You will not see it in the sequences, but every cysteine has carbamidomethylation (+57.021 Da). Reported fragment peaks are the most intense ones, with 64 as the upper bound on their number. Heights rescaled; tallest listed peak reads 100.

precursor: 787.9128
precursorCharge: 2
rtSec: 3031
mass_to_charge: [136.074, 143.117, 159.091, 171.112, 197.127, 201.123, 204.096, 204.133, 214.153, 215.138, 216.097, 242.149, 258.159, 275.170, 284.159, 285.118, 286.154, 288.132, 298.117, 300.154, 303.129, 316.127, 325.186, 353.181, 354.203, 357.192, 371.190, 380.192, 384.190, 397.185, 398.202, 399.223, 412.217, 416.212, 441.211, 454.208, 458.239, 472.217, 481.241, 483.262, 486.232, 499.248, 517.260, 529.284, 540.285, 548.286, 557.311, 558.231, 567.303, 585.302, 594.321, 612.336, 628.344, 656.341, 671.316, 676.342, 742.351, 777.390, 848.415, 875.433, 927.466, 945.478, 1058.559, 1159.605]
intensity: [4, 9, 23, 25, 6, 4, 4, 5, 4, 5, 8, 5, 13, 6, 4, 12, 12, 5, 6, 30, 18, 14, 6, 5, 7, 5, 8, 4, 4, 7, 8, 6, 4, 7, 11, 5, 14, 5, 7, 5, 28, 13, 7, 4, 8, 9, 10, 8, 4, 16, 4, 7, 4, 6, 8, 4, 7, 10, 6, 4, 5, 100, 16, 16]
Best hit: SSQLTLPATQCLAGK
ID confidence: almost certain
Calculated monoisotopic mass: 1573.8134 Da
Share of listed intensity explained: 43%
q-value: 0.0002
From protein: Immunoglobulin heavy constant alpha 1 (IGHA1, P01876)
Location: 67-81
Species: Homo sapiens
Precursor neutral mass: 1573.811 Da
Cleavage: one end was not made by the enzyme
Order taken from the database: S1-Q3, C11-L12, G14-K15
Annotated peaks: y2 (204.13), internal LAG (242.15), y3 (275.17), b3-H2O (285.12), b3 (303.13), y7-H2O++ (380.19), b4-H2O (398.20), b4 (416.21), b5-H2O (499.25), b5 (517.26), y5 (548.29), internal PATQC (558.23), b6-H2O (612.34), y12-NH3++ (628.34), internal PATQCL (671.32), y6 (676.34), y7 (777.39), y8 (848.42), y9-H2O (927.47), y9 (945.48), y10 (1058.56), y11 (1159.61)

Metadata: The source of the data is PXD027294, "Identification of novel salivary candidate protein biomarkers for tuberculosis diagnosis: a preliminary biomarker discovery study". Taxonomy: Homo sapiens. Saliva from people presenting with symptoms suggestive of tuberculosis was profiled by label-free shotgun proteomics to find candidate diagnostic protein biomarkers. Eleven confirmed TB cases were age-matched with eleven patients with other respiratory diseases, and pooled TB and non-TB samples were also run. Sample conditions: material: saliva. Cleavage enzyme: trypsin. Data were collected with HCD fragmentation on Q Exactive.